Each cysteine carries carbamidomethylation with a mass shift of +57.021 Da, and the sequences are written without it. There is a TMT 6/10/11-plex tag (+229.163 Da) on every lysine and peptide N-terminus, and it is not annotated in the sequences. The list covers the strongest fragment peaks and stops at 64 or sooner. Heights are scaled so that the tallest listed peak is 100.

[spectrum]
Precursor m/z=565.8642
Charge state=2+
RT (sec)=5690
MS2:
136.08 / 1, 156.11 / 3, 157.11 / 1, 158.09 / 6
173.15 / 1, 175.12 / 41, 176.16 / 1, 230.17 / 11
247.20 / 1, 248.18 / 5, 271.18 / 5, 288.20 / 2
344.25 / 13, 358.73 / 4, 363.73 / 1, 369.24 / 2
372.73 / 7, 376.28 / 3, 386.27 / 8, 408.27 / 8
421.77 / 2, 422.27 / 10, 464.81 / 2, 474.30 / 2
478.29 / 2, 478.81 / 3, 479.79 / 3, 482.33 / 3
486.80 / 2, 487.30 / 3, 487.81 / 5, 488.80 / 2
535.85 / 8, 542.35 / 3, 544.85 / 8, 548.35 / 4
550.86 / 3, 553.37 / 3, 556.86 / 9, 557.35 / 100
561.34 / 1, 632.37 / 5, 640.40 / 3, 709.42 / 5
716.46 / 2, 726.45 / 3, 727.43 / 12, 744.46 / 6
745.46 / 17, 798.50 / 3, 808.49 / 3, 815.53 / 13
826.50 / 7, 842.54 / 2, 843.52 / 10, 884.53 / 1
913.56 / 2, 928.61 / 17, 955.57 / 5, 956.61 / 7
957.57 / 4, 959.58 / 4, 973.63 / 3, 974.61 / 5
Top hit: RLASSVLR, 0.99
Calculated mass: 1129.7134 Da; Intensity explained: 72%; Protein match: Large ribosomal subunit protein eL19 (RPL19, P84098); Neutral mass: 1129.714 Da; Order not fixed by the main ion series: none
Peak annotations:
157.11 y1-H2O
158.09 y1-NH3
175.12 y1
230.17 cleaved tag
271.18 y2-NH3
288.20 y2
363.73 b5-H2O++
372.73 b5++
386.27 b1
422.27 b6++
474.30 y4
478.81 b7++
482.33 b2-NH3
553.37 b3-NH3
556.86 precursor-H2O++
557.35 precursor-NH3++
561.34 y5
632.37 y6
640.40 b4-NH3
716.46 a5
726.45 b5-H2O
727.43 b5-NH3
744.46 b5
745.46 y7
815.53 a6
826.50 b6-NH3
843.52 b6
928.61 a7
956.61 b7

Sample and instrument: Source species: Homo sapiens. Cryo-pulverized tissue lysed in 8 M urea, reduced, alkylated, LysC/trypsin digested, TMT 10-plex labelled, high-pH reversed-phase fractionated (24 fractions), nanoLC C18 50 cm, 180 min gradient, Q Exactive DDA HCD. Conditions of this sample: material: lung tissue; clinical group: never-smoker lung adenocarcinoma without EGFR or ALK alteration; extract: tryptic peptides, high-pH reversed-phase fraction, global proteome; fraction: 9. Peptides were generated by digestion with trypsin. Note that the data were acquired on Q Exactive with HCD fragmentation.